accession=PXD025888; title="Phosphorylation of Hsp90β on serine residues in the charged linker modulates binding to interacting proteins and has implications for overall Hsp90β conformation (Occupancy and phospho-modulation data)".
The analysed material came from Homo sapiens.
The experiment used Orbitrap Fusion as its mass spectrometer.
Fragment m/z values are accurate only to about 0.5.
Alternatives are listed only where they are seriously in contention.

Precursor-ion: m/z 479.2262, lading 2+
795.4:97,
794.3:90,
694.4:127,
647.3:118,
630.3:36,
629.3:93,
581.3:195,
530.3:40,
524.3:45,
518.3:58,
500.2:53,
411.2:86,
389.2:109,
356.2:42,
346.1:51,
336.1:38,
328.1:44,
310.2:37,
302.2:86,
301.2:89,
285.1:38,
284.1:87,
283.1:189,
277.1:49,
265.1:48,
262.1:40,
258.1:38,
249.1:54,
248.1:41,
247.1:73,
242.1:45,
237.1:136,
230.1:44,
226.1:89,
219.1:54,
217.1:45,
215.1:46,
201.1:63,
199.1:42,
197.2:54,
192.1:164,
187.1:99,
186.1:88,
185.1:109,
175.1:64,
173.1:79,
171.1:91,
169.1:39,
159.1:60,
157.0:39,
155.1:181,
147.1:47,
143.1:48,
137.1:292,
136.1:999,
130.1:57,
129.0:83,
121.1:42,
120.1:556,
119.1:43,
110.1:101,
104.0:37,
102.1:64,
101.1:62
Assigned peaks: 155.1 is y1 +K(+8.01) | 302.2 is y2 +F | 389.2 is y3 +S | 518.3 is y4 +E | 647.3 is y5 +E | 794.3 is y6 +F | 500.2 is y4-H2O | 629.3 is y5-H2O | 283.1 is a2 | 120.1 is imm. F
Interpretation: YFEESFK(+8.01), high
Elemental formula: C40[13C]6H60N6[15N]2O14
Calculated mass: 956.4371 Da
Precursor error: +0.8 ppm
Taxon: Homo sapiens
Measured neutral mass: 956.438 Da